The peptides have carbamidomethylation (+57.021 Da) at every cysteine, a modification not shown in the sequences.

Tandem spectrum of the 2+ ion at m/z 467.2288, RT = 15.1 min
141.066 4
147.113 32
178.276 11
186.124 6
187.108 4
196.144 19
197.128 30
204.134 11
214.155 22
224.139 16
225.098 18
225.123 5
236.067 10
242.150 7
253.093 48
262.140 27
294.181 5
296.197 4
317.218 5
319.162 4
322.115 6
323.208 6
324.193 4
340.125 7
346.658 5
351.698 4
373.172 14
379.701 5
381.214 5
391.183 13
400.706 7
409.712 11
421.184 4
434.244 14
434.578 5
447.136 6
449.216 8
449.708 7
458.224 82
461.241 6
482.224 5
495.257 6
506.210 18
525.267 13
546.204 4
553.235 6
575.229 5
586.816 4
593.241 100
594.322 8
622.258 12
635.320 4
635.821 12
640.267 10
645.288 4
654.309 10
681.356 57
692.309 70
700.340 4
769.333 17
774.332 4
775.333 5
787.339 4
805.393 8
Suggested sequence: QLVSDEDK (confidence 99%)
Chemical formula: C38H64N10O17
Monoisotopic mass: 932.4451 Da
Intensity explained: 55%
Backbone bonds with an ion: 7 of 7
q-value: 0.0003
Source protein: Large ribosomal subunit protein uL3m (MRPL3, P09001)
Residues: 63-70
Neutral mass: 932.443 Da
Marked peaks: 147.113 [y1], 262.140 [y2], 391.183 [y3], 506.210 [y4], 593.241 [y5], 692.309 [y6], 346.658 [y6++], 805.393 [y7], 242.150 [b2], 787.339 [b7], 373.172 [y3-H2O], 575.229 [y5-H2O], 224.139 [b2-H2O], 225.123 [b2-NH3], 323.208 [b3-H2O], 324.193 [b3-NH3], 525.267 [b5-H2O], 654.309 [b6-H2O], 769.333 [b7-H2O], 214.155 [a2], 458.224 [prec-H2O++], 187.108 [int. VS], 447.136 [int. SDED]
Probably co-isolated: GTEYYDGK [z=2] - 204.134 [y2], 319.162 [y3], 482.224 [y4], 645.288 [y5], 774.332 [y6]

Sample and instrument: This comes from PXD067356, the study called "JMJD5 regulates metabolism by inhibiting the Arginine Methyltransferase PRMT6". Organisms in this study: Homo sapiens and Mus musculus. Sample details: genotype: JMJD5 catalytically dead mutant. The protein sample was treated with trypsin for digestion. Fragmentation was carried out by HCD, with Orbitrap Fusion Lumos as the instrument.